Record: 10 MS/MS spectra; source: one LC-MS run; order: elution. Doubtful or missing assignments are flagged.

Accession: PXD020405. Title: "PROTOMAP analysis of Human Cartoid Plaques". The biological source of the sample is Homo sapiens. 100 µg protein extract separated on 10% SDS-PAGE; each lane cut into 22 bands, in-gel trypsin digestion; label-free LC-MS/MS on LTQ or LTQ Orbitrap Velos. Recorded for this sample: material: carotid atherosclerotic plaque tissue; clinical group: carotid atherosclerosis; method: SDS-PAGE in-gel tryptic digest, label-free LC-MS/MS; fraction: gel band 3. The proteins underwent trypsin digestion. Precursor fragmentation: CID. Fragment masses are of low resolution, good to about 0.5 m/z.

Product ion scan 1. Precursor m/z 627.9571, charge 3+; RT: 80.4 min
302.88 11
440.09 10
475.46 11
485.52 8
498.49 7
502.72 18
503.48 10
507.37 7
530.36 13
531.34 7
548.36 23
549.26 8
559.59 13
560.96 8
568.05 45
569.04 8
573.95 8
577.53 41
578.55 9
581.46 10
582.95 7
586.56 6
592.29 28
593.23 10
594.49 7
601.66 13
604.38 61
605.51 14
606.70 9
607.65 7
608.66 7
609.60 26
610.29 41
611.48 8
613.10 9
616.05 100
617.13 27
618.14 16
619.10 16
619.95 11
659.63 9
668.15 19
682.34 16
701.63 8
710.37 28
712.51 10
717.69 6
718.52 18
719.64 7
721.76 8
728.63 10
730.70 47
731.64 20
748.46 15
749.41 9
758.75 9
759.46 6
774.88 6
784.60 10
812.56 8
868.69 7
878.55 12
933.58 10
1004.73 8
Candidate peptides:
1) SPYTVTVGQAC[+57.0215]NPSAC[+57.0215]R[+14.0157] [85%]
Annotation: y5++ at 302.88 | y8++ at 475.46 | y4+ at 507.37 | b5-H2O+ or y9-H2O++ at 530.36 | b5+ at 548.36 | b5+ isotope at 549.26 | y10++ at 568.05 | b11-H2O++ at 573.95 | b11++ at 582.95 | y5+ at 604.38 | y5+ isotope at 605.51 | y12++ at 668.15 | y13++ at 717.69 | y6+ at 718.52 | y6+ isotope at 719.64 | b7+ at 748.46 | b7+ isotope at 749.41 | y7+ at 878.55 | b9+ at 933.58 | b10+ at 1004.73

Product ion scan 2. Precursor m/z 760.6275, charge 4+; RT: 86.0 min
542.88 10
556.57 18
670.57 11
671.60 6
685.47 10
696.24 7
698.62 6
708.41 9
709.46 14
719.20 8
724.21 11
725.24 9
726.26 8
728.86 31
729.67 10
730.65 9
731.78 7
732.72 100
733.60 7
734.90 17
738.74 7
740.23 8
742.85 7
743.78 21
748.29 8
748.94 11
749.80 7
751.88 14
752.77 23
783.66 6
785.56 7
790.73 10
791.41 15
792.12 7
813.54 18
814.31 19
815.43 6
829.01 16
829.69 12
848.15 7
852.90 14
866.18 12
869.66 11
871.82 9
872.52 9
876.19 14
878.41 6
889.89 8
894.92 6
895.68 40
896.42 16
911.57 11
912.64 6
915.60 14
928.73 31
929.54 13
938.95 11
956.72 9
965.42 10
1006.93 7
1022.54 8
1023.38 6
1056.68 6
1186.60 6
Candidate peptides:
1) EKVAQLEAQC[+57.0215]QEPC[+57.0215]KD[+14.0157]TVQIHDITGK [20%]
2) EKVAQLEAQC[+57.0215]QEPC[+57.0215]K[+14.0157]DTVQIHDITGK [10%]
The doubt is over which residue is modified.
Annotation for the first candidate: b5+ at 556.57 | y6+ at 670.57 | y7+ at 783.66 | y14++ at 813.54 | b8+ at 869.66 | y22+++ at 871.82 | y15++ at 878.41 | y8+ at 911.57 | y8+ isotope at 912.64

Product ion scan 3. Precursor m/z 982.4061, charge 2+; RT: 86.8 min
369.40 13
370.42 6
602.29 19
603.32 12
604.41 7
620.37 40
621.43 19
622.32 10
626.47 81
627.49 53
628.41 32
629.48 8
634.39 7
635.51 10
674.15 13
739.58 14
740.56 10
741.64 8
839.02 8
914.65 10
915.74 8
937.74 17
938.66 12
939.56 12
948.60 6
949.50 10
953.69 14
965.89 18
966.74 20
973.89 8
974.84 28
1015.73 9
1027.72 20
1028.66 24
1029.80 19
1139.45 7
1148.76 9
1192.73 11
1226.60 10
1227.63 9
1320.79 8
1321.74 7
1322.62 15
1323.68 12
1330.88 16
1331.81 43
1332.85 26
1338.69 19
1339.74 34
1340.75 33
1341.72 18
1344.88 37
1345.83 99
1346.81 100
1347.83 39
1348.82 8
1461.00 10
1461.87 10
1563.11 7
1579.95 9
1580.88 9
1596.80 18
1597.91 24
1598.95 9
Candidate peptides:
1) C[+57.0215]ENTDPGYNC[+71.0371]LPC[+57.0215]PPR [40%]
Annotation: y3+ at 369.40 | b5-H2O+ at 602.29 | b5+ at 620.37 | b5+ isotope at 621.43 | y5+ at 626.47 | y6+ at 739.58 | prec-H2O++ at 973.89 | y8+ at 1027.72 | b11+ at 1338.69 | y11+ at 1344.88

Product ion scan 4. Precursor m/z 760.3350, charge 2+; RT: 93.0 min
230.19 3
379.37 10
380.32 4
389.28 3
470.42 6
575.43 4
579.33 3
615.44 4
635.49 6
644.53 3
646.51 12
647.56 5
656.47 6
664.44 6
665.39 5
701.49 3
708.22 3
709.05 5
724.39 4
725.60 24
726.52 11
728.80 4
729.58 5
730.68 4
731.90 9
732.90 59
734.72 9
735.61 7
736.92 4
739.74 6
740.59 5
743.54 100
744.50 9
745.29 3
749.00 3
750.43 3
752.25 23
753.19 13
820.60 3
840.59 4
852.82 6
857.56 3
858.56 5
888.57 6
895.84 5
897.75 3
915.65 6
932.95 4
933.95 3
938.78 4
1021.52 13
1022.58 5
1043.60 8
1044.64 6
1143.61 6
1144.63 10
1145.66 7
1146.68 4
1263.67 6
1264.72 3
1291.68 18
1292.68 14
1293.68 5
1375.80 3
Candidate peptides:
1) TQFTC[+57.0215]EC[+71.0371]SIGFR [35%]
Annotation: b2+ at 230.19 | y3+ at 379.37 | y5+ at 579.33 | b6-NH3+ at 750.43 | prec-NH3++ at 752.25 | y9+ at 1143.61

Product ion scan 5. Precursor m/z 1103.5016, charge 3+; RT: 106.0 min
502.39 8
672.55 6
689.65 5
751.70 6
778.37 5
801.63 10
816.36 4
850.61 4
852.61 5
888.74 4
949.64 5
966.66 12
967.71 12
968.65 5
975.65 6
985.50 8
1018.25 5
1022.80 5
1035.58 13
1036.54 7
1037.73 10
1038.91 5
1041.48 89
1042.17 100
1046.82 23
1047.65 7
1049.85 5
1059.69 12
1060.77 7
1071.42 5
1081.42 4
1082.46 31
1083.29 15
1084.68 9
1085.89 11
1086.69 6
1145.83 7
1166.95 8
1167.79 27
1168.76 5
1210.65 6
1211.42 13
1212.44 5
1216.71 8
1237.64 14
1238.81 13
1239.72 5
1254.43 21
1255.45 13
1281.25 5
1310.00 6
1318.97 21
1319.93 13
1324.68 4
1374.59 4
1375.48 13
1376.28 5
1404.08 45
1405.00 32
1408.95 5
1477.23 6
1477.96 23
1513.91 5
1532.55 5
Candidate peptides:
1) ADPAFGLESSGIAGTTSDEPERIEESGN[+0.9840]DEAR [85%]
Annotation: b5+ at 502.39 | y14++ at 816.36 | y17++ at 967.71 | y30+++ at 1041.48 | y19++ at 1046.82 | y20++ at 1082.46 | y22++ at 1167.79 | y23++ at 1211.42 | b13+ at 1216.71 | y24++ at 1254.43 | y25++ at 1318.97 | b15+ at 1374.59 | y26++ at 1375.48 | y27++ at 1404.08 | y28++ at 1477.96

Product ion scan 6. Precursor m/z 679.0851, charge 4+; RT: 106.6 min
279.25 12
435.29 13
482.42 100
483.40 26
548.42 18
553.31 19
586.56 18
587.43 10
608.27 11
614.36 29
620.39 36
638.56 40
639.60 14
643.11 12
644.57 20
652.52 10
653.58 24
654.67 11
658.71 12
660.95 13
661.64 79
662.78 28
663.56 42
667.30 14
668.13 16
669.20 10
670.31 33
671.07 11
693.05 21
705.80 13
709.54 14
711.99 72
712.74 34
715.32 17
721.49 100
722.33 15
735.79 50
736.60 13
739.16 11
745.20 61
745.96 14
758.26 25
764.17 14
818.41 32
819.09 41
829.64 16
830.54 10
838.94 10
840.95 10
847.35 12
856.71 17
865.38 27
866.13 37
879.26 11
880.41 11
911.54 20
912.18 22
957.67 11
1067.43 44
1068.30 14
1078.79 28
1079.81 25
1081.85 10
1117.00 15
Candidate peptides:
1) C[+71.0371]SYQPTM[+15.9949]EGVHTVHVTFAGVPIPR [50%]
2) C[+71.0371]SYQP[+15.9949]TMEGVHTVHVTFAGVPIPR [15%]
The doubt is over which residue is modified.
Annotation for the first candidate: y4+ at 482.42 | y4+ isotope at 483.40 | b4+ at 553.31 | y6-H2O+ or b16+++ at 620.39 | y6+ at 638.56 | y6+ isotope at 639.60 | b11++ at 660.95 | y7+ at 709.54 | y20+++ at 721.49 | y22+++ at 818.41 | b14++ at 829.64 | y23+++ or b23+++ at 847.35 | b15++ at 879.26 | b7-H2O+ at 880.41 | y9+ at 957.67 | b19++ or b9-NH3+ at 1067.43 | b20++ at 1117.00

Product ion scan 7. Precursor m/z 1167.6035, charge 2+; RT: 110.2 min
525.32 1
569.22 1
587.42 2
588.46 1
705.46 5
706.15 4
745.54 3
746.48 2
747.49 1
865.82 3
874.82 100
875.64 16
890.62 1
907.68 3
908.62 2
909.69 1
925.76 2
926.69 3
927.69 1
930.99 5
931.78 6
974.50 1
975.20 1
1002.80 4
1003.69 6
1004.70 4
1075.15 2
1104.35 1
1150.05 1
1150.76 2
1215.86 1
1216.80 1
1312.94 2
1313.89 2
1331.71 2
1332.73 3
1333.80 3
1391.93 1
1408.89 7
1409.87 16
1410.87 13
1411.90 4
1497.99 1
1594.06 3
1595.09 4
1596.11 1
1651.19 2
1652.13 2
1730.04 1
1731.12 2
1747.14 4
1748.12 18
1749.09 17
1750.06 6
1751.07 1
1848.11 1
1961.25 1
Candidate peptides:
1) GESLSLPGPSPPPDGTEQ[+0.9840]VIISR [25%]
Annotation: y13++ at 705.46 | y17-H2O++ at 865.82 | y17++ at 874.82 | b10-H2O+ at 907.68 | b10-H2O+ isotope at 908.62 | y9+ at 1003.69 | b14+ at 1331.71 | y13+ at 1409.87 | y13+ isotope at 1410.87 | y15+ at 1594.06 | y17+ at 1748.12 | y17+ isotope at 1749.09

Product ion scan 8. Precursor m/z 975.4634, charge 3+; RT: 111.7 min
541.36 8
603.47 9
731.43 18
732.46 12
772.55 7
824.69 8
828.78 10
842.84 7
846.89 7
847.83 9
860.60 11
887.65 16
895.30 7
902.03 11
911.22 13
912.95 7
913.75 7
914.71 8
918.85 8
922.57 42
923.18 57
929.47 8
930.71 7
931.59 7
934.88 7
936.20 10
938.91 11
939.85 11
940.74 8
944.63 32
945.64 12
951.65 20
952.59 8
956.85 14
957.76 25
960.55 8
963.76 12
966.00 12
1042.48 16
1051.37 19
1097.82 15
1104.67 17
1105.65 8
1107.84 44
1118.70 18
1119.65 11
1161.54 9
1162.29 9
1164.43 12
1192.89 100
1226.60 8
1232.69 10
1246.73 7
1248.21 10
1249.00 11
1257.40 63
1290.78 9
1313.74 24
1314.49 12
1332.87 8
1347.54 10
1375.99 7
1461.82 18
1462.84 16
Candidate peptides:
1) LGQLEGLLQAHGDEGC[+71.0371]GAC[+57.0215]GGVQEELGR [70%]
Annotation: b5+ at 541.36 | y5+ at 603.47 | y6+ or b14++ at 731.43 | b8+ at 824.69 | b16++ at 846.89 | y8+ at 887.65 | b18-H2O++ at 902.03 | b18++ at 911.22 | y9+ at 944.63 | y9+ isotope at 945.64 | y18++ at 951.65 | y20++ at 1051.37 | b22++ at 1097.82 | y10+ at 1104.67 | y10+ isotope at 1105.65 | y21++ at 1107.84 | b23++ at 1161.54 | y22++ at 1164.43 | y23++ at 1192.89 | y12+ at 1232.69 | y24-H2O++ at 1248.21 | y24++ at 1257.40 | b25++ at 1290.78 | y25++ at 1313.74 | b13+ at 1332.87 | b26++ at 1347.54 | b27++ at 1375.99 | b14+ at 1461.82 | b14+ isotope at 1462.84

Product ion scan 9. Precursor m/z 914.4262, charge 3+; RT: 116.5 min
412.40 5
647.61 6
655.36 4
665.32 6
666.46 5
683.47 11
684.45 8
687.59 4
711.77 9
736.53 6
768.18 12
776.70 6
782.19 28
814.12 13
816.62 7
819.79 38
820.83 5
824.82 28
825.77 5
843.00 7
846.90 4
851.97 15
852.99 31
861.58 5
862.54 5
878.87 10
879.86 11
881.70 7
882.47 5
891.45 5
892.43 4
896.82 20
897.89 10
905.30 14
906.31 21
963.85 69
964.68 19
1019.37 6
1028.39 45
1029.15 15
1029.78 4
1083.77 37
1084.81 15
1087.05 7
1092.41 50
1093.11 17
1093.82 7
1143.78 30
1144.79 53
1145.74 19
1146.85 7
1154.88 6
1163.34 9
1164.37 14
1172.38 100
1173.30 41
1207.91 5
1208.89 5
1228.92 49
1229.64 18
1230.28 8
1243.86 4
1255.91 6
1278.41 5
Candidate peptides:
1) VSVLC[+57.0215]QENYLIQ[+0.9840]EGEEITC[+57.0215]KDGR [90%]
2) VSVLC[+57.0215]QEN[+0.9840]YLIQEGEEITC[+57.0215]KDGR [5%]
The doubt is over which residue is modified.
Annotation for the first candidate: y11++ at 647.61 | y12++ at 711.77 | y6+ at 736.53 | y13++ at 768.18 | y20+++ at 819.79 | y14++ at 824.82 | y15++ at 906.31 | y16++ at 963.85 | y17++ at 1028.39 | y18++ at 1092.41 | y10+ at 1164.37 | y19++ at 1172.38 | y20++ at 1228.92 | y21++ at 1278.41

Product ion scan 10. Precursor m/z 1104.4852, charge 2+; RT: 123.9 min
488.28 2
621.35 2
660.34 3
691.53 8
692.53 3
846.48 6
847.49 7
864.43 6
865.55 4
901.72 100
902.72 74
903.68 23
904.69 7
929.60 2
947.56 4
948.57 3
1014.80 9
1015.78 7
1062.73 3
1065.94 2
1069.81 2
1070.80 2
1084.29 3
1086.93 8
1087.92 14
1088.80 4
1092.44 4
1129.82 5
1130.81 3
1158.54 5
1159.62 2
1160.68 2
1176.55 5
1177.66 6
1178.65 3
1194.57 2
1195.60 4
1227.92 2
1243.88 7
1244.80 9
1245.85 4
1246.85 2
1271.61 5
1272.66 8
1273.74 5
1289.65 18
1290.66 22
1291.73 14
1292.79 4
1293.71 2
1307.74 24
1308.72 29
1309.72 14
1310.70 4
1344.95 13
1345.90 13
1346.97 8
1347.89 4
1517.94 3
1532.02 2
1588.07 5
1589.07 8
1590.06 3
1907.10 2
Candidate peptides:
1) EC[+57.0215]DTDGWTNDIPIC[+57.0215]E[+57.0215]VVK [35%]
Annotation: b4-H2O+ at 488.28 | b5+ at 621.35 | b6-H2O+ at 660.34 | y5+ at 691.53 | y5+ isotope at 692.53 | b7-H2O+ at 846.48 | b7-NH3+ at 847.49 | b7+ at 864.43 | b7+ isotope at 865.55 | y7+ at 901.72 | y7+ isotope at 902.72 | b8-H2O+ at 947.56 | b8-H2O+ isotope at 948.57 | y8+ at 1014.80 | y8+ isotope at 1015.78 | y9+ at 1129.82 | y9+ isotope at 1130.81 | b10-H2O+ at 1176.55 | b10-NH3+ at 1177.66 | b10-NH3+ isotope at 1178.65 | b10+ at 1194.57 | y10+ at 1243.88 | b11-H2O+ at 1289.65 | b11-NH3+ at 1290.66 | b11-NH3+ isotope at 1291.73 | b11+ at 1307.74 | y11+ at 1344.95 | y11+ isotope at 1345.90 | b13+ at 1517.94 | y13+ at 1588.07